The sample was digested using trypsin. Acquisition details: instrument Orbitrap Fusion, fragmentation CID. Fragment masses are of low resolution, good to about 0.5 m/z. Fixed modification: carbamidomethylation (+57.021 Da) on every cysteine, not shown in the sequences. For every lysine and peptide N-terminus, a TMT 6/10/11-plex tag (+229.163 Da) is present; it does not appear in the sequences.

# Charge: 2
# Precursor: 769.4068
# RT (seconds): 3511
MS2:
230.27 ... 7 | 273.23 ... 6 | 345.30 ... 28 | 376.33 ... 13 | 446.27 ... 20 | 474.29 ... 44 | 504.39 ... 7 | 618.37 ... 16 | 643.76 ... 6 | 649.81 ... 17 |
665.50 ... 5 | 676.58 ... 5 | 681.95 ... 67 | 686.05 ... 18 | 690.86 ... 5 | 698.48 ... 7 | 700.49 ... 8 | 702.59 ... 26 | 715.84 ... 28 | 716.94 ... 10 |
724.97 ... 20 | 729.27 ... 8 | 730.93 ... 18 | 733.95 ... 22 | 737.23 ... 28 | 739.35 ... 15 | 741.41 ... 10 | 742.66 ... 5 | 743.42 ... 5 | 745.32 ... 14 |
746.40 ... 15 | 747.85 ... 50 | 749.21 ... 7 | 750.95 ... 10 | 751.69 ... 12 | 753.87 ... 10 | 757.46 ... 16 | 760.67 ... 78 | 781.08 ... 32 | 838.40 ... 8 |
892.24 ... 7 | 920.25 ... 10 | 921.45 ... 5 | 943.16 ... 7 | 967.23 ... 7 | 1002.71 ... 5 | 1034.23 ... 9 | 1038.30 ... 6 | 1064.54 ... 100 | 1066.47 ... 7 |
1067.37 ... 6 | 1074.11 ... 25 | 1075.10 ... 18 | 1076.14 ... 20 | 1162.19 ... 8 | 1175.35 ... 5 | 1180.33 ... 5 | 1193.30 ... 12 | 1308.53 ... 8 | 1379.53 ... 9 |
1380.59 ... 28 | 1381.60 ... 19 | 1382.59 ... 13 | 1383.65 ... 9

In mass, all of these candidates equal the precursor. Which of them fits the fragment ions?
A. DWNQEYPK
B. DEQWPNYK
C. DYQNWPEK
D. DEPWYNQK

Choice D, DEPWYNQK. Count the b and y ions that match: 5 for A, 6 for B, 4 for C and 13 for D.

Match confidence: very high
Peaks accounted for:
m/z 1064.54: y6
m/z 760.67: precursor-H2O^2+
m/z 474.29: b2
m/z 781.08: y4
m/z 345.30: b1
m/z 446.27: a2
m/z 618.37: y3
m/z 757.46: b4
m/z 739.35: b4-H2O
m/z 376.33: y1
m/z 920.25: b5
m/z 504.39: y2